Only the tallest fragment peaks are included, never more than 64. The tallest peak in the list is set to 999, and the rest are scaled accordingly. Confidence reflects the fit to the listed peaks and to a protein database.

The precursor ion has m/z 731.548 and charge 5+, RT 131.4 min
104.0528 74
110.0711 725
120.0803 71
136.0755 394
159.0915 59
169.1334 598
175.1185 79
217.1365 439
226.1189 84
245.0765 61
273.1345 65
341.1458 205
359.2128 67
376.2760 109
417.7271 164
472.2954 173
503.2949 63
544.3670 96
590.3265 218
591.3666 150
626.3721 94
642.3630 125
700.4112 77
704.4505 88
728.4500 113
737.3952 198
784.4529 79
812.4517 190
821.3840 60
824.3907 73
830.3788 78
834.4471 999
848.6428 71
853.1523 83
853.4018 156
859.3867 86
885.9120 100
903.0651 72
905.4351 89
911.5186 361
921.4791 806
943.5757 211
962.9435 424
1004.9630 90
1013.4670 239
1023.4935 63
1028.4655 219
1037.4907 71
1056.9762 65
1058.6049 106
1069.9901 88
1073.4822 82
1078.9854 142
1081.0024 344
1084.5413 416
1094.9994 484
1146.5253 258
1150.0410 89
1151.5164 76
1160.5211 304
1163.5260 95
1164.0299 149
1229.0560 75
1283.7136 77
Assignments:
  104.0528 immonium M
  110.0711 immonium H
  120.0803 immonium F
  136.0755 immonium Y
  175.1185 y1
  217.1365 a2
  226.1189 int(PQ)
  245.0765 int(DE)
  341.1458 int(PQD)
  417.7271 y7++
  503.2949 y4
  590.3265 y5
  737.3952 y6
  834.4471 y7
  921.4791 y8
  1084.5413 y9
First choice: IMDELFQDRFFTREPQDTYHYSPFSSLQR
Conf.: probable, 90%
Also possible: none in contention
Calculated mass: 3652.7045 Da; Intensity explained: 41%; Taxon: Felis catus; Measured neutral mass: 3652.704 Da; Residues the ladder does not order: I1-H20, S26-Q28

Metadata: Sample organism: Felis catus. Experimental condition: material: kidney medulla. Digestion protease: trypsin. What were the spectra measured on? Orbitrap Fusion Lumos.